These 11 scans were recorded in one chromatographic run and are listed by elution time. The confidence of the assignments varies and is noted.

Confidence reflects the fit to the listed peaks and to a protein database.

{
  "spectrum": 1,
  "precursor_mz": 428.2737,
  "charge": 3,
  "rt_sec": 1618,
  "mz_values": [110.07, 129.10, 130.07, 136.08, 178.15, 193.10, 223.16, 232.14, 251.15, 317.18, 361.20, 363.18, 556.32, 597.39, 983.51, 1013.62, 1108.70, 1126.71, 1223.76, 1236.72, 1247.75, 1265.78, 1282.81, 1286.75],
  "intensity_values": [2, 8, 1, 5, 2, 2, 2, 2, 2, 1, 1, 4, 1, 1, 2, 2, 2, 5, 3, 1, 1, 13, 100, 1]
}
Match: RIAQKIIRER
Assignment confidence: 0.90
Alternative assignments: none
Formula: C55H103N21O14
Error: -0.1 ppm
Taxon: Homo sapiens
Fragment ions:
y8 1013.62
y9 1126.71
b5 597.39
b9 1108.70
y4-NH3 556.32
precursor 1282.81

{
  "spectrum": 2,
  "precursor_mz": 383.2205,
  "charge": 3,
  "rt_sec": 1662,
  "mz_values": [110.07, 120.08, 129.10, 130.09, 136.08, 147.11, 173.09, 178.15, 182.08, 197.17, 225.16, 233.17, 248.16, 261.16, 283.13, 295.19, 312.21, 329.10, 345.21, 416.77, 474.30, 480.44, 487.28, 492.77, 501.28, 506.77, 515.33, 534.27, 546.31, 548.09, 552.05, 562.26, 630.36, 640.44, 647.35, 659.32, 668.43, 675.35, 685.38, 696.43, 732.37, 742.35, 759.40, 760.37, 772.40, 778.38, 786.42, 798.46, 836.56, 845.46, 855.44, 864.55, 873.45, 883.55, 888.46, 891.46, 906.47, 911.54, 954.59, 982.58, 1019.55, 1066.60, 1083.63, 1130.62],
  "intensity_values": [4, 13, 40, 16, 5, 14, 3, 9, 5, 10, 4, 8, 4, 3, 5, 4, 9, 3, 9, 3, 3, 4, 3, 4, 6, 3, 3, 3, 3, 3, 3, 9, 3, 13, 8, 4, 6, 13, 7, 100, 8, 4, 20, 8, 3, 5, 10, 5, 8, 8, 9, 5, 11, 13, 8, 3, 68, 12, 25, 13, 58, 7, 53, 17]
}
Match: KLFEREPTK
Assignment confidence: 0.99
Alternative assignments: none
Formula: C52H86N14O15
Error: -0.0 ppm
Taxon: Homo sapiens
Fragment ions:
y1 147.11
y2 248.16
y3 345.21
y5 630.36
y6 759.40
y7 906.47
y8 1019.55
b8 2+ 501.28
y1-H2O 129.10
y1-NH3 130.09
y7-H2O 888.46
b2-NH3 225.16
b6-NH3 786.42
b8-NH3 2+ 492.77
int LFER 546.31
int FERE 562.26
imm. F 120.08

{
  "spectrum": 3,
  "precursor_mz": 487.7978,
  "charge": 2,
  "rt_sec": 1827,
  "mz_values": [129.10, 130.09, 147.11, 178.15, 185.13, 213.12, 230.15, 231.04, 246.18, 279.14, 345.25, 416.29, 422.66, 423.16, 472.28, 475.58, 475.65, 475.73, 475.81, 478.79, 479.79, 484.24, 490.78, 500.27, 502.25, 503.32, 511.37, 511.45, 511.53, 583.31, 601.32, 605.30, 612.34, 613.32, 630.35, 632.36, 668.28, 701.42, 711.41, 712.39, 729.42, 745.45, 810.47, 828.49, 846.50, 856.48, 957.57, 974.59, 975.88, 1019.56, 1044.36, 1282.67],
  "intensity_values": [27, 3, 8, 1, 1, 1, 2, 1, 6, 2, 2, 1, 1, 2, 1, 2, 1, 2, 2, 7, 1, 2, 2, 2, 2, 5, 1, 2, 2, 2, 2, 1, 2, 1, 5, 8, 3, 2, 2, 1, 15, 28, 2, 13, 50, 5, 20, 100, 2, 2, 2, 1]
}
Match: KTLESAVVK
Assignment confidence: 0.99
Alternative assignments: none
Formula: C43H79N11O14
Error: +0.3 ppm
Taxon: Homo sapiens
Fragment ions:
y1 147.11
y2 246.18
y3 345.25
y4 416.29
y5 503.32
y6 632.36
y7 745.45
y8 846.50
b2 230.15
b4 472.28
b6 630.35
b7 729.42
b8 828.49
y1-H2O 129.10
y1-NH3 130.09
b2-NH3 213.12
b6-H2O 612.34
b6-NH3 613.32
b7-H2O 711.41
b7-NH3 712.39
b8-H2O 810.47
a7 701.42
precursor-H2O 2+ 478.79
precursor 974.59

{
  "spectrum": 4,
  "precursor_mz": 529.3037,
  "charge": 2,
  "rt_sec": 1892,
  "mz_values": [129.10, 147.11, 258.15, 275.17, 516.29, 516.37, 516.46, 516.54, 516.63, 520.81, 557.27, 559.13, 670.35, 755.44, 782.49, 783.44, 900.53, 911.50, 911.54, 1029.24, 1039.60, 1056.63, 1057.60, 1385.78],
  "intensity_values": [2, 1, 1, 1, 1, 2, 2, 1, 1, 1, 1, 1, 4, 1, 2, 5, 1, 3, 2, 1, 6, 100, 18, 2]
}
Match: RSPDTILQK
Assignment confidence: 0.50
Alternative assignments: EAERALLQK [0.40]
Fragment ions (best match):
y1 147.11
y2 275.17
b5 557.27
b6 670.35
b7 783.44
b8 911.50
y1-H2O 129.10
y2-NH3 258.15
a7 755.44
precursor 1057.60

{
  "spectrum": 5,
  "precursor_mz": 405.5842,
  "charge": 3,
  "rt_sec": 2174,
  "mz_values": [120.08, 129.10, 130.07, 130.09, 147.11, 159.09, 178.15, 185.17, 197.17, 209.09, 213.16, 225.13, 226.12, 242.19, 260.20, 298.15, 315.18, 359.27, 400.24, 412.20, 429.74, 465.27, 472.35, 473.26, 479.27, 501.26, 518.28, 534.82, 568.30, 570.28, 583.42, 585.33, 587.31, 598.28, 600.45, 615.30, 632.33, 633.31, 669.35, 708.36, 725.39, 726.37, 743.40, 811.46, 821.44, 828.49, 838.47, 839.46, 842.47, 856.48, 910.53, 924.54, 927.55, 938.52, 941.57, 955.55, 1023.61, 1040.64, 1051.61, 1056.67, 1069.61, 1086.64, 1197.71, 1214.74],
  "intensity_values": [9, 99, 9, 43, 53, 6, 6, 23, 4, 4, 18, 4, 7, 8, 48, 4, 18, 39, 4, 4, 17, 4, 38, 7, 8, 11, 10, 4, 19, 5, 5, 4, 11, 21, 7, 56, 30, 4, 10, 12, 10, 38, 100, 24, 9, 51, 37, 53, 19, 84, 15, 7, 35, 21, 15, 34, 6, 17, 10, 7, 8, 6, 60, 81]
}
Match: GTRWNKIVLK
Assignment confidence: 0.99
Alternative assignments: none
Formula: C56H95N17O13
Error: +1.0 ppm
Taxon: Homo sapiens
Fragment ions:
y1 147.11
y2 260.20
y3 359.27
y4 472.35
y5 600.45
y8 1056.67
b3 315.18
b4 501.26
b5 615.30
b6 743.40
b7 856.48
b8 955.55
b9 2+ 534.82
y1-H2O 129.10
y1-NH3 130.09
y2-H2O 242.19
y5-NH3 583.42
b3-NH3 298.15
b5-NH3 598.28
b6-H2O 725.39
b6-NH3 726.37
b7-H2O 838.47
b7-NH3 839.46
b8-NH3 938.52
b9-NH3 1051.61
a4 473.26
a5 587.31
a7 828.49
a8 927.55
precursor 1214.74
int IV-CO 185.17
int IV 213.16
int RWNK 585.33
imm. W 159.09

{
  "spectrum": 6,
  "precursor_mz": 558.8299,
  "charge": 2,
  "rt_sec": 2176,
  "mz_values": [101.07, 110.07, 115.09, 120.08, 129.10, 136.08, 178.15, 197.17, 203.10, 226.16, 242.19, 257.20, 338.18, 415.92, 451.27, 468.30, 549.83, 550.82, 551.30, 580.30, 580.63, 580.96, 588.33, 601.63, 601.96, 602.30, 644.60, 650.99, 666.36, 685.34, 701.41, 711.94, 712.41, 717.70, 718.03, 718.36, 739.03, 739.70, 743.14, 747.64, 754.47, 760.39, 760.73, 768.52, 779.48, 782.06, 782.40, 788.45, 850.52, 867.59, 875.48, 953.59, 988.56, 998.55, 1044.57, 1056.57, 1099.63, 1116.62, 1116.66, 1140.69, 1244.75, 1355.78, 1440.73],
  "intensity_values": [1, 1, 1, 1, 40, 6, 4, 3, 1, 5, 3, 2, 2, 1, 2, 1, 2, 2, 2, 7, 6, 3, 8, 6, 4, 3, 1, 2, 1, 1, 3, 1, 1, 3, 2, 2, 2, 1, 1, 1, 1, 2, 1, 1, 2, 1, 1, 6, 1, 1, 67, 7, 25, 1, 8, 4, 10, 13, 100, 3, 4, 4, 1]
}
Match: KISSIHIRY
Assignment confidence: 0.99
Alternative assignments: none
Formula: C51H85N15O13
Error: +0.1 ppm
Taxon: Homo sapiens
Fragment ions:
y2 338.18
y3 451.27
y4 588.33
y5 701.41
y6 788.45
y7 875.48
y8 988.56
b2 242.19
b7 779.48
b8 2+ 468.30
precursor-H2O 2+ 549.83
precursor 1116.66
imm. H 110.07
imm. Y 136.08

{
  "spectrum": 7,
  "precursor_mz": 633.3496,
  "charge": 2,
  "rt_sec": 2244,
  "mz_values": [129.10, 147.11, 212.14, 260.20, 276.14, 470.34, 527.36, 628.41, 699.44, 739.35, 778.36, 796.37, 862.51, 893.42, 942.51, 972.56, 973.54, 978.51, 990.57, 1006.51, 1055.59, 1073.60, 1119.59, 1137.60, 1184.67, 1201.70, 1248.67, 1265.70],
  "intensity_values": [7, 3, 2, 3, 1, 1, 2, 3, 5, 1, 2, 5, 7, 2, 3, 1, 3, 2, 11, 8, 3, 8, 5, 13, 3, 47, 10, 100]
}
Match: KM[Oxidation]QYATGPLLK
Assignment confidence: 0.99
Alternative assignments: none
Formula: C57H96N14O16S
Error: -0.2 ppm
Taxon: Homo sapiens
Fragment ions:
y1 147.11
y2 260.20
y4 470.34
y5 527.36
y6 628.41
y7 699.44
y8 862.51
y9 990.57
y10 1137.60
b2 276.14
b6 739.35
b7 796.37
b8 893.42
b9 1006.51
b10 1119.59
y1-H2O 129.10
y9-H2O 972.56
y9-NH3 973.54
y10-CH4SO 1073.60
b2-CH4SO 212.14
b7-H2O 778.36
b9-CH4SO 942.51
b10-CH4SO 1055.59
a9 978.51
precursor 1265.70

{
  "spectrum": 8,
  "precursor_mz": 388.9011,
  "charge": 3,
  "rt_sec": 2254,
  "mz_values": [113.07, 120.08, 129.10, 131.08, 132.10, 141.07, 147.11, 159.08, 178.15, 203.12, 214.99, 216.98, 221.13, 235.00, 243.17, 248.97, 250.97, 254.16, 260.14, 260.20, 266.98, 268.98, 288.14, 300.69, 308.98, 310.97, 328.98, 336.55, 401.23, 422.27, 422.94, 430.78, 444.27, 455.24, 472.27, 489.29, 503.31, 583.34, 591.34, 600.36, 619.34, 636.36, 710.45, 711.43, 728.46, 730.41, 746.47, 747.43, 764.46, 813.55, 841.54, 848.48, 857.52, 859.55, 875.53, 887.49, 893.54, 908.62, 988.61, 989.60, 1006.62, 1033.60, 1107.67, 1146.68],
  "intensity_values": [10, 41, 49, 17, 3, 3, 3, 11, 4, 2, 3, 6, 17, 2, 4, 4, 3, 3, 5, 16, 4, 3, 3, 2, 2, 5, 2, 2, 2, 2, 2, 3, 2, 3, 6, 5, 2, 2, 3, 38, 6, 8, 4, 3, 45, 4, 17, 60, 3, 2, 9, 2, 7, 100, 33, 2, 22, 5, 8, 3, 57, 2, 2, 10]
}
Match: GTFPRAFKKL
Assignment confidence: 0.98
Alternative assignments: none
Formula: C56H89N15O12
Error: -0.0 ppm
Taxon: Homo sapiens
Fragment ions:
y1 132.10
y2 260.20
y7 859.55
y8 1006.62
y9 1107.67
b2 159.08
b9 1033.60
y2-NH3 243.17
y8-NH3 989.60
b2-H2O 141.07
b3-H2O 288.14
b8-H2O 887.49
a2 131.08
int FPR 401.23
int FPRA 472.27
int RAFK 503.31
int PRAFK 600.36
int PRAFKK 728.46
imm. F 120.08

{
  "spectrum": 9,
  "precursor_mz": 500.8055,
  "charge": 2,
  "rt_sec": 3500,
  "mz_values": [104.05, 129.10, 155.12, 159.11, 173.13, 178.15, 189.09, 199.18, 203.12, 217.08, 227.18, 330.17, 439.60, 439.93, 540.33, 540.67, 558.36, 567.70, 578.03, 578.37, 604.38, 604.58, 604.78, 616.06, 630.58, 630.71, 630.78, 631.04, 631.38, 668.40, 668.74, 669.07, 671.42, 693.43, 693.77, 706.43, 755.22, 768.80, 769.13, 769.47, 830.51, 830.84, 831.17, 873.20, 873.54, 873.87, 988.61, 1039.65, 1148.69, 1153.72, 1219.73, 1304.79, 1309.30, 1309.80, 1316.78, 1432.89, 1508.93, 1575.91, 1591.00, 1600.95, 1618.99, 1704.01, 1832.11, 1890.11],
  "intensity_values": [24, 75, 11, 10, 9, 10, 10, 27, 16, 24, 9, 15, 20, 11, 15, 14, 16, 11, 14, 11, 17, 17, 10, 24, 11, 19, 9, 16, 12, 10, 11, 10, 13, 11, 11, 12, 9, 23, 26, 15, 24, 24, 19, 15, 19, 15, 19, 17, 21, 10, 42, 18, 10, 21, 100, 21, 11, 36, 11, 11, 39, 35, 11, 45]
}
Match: SELLLAKNI
Assignment confidence: 0.90
Alternative assignments: none
Formula: C45H81N11O14
Error: +0.0 ppm
Taxon: Homo sapiens
Fragment ions:
y5 558.36
b2 217.08
b3 330.17
a2 189.09

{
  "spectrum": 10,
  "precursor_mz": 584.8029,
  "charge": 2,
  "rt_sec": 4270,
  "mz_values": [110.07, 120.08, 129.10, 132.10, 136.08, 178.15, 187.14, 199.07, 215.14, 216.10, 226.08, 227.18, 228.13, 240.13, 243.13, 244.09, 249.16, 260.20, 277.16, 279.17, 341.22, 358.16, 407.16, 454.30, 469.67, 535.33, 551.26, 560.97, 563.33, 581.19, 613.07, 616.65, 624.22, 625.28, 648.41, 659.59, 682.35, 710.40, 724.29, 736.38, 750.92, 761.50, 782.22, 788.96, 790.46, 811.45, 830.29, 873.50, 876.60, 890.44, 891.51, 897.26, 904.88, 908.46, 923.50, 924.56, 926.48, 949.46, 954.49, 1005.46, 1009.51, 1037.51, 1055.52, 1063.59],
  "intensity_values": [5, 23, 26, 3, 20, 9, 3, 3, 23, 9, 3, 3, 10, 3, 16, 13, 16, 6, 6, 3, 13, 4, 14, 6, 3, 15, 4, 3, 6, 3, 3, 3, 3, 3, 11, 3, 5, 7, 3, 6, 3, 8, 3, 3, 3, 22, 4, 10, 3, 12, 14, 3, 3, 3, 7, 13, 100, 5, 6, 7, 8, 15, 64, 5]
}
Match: IEDTFRQFL
Assignment confidence: 0.99
Alternative assignments: none
Formula: C54H81N13O16
Error: -1.0 ppm
Taxon: Homo sapiens
Fragment ions:
y1 132.10
y2 279.17
y4 563.33
y5 710.40
y6 811.45
y7 926.48
y8 1055.52
b2 243.13
b3 358.16
b7 890.44
b8 1037.51
y7-H2O 908.46
a2 215.14
a8 1009.51
imm. F 120.08
Likely interfering peptide: NEYLIFQKI (2+, m/z 584.32): b2 244.09, y2 260.20, b3 407.16, y4 535.33, y5 648.41, y6 761.50, y7 924.56

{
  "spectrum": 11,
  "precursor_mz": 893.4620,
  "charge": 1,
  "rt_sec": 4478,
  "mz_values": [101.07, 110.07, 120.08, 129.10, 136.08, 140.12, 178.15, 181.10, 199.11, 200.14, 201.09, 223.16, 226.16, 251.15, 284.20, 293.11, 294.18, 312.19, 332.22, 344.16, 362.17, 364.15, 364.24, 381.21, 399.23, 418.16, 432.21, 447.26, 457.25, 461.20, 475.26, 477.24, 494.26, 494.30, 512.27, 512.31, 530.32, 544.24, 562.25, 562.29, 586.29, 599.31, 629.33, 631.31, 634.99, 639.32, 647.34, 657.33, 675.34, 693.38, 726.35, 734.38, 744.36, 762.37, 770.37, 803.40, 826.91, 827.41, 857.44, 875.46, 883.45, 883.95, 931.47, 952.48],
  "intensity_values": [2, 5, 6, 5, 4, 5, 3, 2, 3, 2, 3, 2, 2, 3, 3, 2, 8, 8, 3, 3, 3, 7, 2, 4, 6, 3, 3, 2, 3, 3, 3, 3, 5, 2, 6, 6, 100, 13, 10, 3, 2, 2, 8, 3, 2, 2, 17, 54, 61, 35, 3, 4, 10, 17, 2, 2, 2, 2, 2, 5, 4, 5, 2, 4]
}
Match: AEYPTISI
Assignment confidence: 0.99
Alternative assignments: none
Formula: C41H64N8O14
Error: +0.6 ppm
Taxon: Homo sapiens
Fragment ions:
y3 332.22
y5 530.32
y6 693.38
b2 201.09
b3 364.15
b4 461.20
b5 562.25
b6 675.34
b7 762.37
y5-H2O 512.31
b5-H2O 544.24
b6-H2O 657.33
b7-H2O 744.36
a6 647.34
a7 734.38
precursor-H2O 875.46
int PT-H2O 181.10
int PT 199.11
int EY 293.11
int PTI-H2O 294.18
int PTI 312.19
int YPT-H2O 344.16
int YPT 362.17
int PTIS 399.23
int YPTI 475.26
imm. Y 136.08

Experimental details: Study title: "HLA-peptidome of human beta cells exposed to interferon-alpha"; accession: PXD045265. The origin of the sample is Homo sapiens. The sample: strain: ECN90 beta-cell line; material: pancreatic beta cells; treatment: interferon-alpha; fraction: even HPLC fractions pool. A protease was not used on the sample before the peptides were measured. Spectra were acquired on Q Exactive HF.